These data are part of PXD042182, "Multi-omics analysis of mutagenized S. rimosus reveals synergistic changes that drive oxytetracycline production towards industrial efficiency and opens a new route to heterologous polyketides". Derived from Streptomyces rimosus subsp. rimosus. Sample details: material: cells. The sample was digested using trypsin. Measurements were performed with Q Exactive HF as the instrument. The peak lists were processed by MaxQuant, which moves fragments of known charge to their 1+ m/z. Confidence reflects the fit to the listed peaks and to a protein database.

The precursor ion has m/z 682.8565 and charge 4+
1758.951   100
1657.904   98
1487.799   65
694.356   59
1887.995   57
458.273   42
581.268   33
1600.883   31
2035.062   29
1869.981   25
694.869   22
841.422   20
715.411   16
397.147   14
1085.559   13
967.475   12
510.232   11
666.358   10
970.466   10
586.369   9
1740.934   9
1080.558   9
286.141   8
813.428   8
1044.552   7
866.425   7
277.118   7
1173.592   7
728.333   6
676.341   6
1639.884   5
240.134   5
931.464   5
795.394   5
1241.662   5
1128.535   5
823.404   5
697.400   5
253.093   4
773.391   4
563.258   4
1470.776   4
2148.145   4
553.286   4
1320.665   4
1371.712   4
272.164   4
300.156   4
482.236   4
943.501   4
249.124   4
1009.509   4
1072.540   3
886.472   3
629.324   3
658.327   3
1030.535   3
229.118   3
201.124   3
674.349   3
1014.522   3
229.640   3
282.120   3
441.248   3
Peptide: GSHDLALFETGLVFRPTGDEKPSVR 99%
Monoisotopic mass: 2727.3980 Da | Intensity explained: 86% | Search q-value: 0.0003 | Species: Streptomyces rimosus | Measured neutral mass: 2727.397 Da
Matched peaks:
internal-DL-CO 201.124
internal-DL 229.118
y_4++ 229.640
internal-FE-CO 249.124
internal-HD 253.093
internal-FE 277.118
b_3 282.120
internal-DLA 300.156
b_4 397.147
y_4-NH3 441.248
y_4 458.273
a_5 482.236
b_5 510.232
b_6-H2O 563.258
b_6 581.268
y_5 586.369
a_7 666.358
b_7-H2O 676.341
b_7 694.356
y_12++ 694.869
y_6-H2O 697.400
y_6 715.411
b_15-H2O++ 813.428
b_8-H2O 823.404
b_8 841.422
b_9 970.466
y_10 1085.559
b_11 1128.535
y_11 1241.662
y_12-NH3 1371.712
y_13-NH3 1470.776
y_13 1487.799
y_14 1600.883
y_15-H2O 1639.884
y_15 1657.904
y_16 1758.951
y_17-H2O 1869.981
y_17 1887.995
y_18 2035.062
y_19 2148.145